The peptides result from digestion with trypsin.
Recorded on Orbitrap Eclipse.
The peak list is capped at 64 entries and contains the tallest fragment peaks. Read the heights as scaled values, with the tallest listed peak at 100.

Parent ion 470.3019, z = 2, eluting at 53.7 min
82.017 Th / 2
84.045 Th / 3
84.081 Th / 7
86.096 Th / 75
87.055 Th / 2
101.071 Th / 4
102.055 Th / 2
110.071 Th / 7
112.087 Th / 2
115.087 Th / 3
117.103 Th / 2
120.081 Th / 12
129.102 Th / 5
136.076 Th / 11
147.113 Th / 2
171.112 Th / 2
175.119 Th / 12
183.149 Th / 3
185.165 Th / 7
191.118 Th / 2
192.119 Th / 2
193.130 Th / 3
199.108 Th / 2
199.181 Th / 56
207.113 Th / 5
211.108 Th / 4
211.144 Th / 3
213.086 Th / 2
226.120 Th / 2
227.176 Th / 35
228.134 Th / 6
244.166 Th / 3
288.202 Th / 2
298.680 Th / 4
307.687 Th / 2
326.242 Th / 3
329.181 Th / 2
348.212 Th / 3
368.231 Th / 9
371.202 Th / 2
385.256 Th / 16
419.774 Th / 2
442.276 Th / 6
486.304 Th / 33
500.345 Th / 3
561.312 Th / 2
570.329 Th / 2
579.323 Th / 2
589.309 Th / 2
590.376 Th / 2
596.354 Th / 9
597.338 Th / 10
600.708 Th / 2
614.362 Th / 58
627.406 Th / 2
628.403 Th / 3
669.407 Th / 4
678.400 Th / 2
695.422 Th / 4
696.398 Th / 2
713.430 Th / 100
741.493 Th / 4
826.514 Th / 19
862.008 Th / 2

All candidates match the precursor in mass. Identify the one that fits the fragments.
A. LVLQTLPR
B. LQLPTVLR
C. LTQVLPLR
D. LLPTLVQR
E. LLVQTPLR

Choose E, LLVQTPLR. How many b and y ions does each candidate match? 7 for A, 3 for B, 4 for C, 4 for D and 10 for E.

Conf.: 99%
Assigned peaks: 84.045 (imm Q-NH3) | 86.096 (imm L/I) | 101.071 (imm Q) | 112.087 (imm R-NH3) | 171.112 (TP-CO internal) | 175.119 (y1+) | 183.149 (PL-CO internal) | 199.108 (TP internal) | 199.181 (a2+) | 211.144 (PL internal) | 227.176 (b2+) | 228.134 (VQ internal) | 288.202 (y2+) | 298.680 (y5-H2O++) | 307.687 (y5++) | 326.242 (b3+) | 329.181 (VQT internal) | 348.212 (y6-H2O++) | 368.231 (y3-NH3+) | 385.256 (y3+) | 486.304 (y4+) | 596.354 (y5-H2O+) | 597.338 (y5-NH3+) | 614.362 (y5+) | 695.422 (y6-H2O+) | 696.398 (y6-NH3+) | 713.430 (y6+) | 826.514 (y7+)